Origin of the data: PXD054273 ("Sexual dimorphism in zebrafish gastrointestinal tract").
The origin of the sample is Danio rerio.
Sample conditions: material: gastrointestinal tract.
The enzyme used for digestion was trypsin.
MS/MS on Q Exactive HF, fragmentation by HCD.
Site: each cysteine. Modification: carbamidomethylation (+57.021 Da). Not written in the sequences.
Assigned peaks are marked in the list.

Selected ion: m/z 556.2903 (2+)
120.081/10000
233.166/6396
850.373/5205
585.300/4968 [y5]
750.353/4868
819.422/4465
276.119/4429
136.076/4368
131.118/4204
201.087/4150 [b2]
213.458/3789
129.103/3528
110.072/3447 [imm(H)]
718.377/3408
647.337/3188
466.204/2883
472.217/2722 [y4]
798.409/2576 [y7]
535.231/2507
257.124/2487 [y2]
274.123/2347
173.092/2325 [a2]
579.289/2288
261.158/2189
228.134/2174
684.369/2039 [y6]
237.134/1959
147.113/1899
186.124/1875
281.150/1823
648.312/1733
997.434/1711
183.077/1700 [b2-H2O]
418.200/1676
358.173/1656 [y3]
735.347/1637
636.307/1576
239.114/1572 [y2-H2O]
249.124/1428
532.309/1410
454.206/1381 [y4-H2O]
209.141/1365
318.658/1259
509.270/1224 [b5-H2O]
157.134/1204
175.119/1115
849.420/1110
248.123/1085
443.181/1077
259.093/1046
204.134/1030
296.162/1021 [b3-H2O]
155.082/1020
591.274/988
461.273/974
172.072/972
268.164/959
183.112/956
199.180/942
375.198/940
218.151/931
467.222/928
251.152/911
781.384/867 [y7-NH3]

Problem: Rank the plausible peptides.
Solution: EALNVINTHT
P(correct): 99%

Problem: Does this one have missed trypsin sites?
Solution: No site was missed.

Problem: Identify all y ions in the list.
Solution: y2, y3, y4, y5, y6 and y7.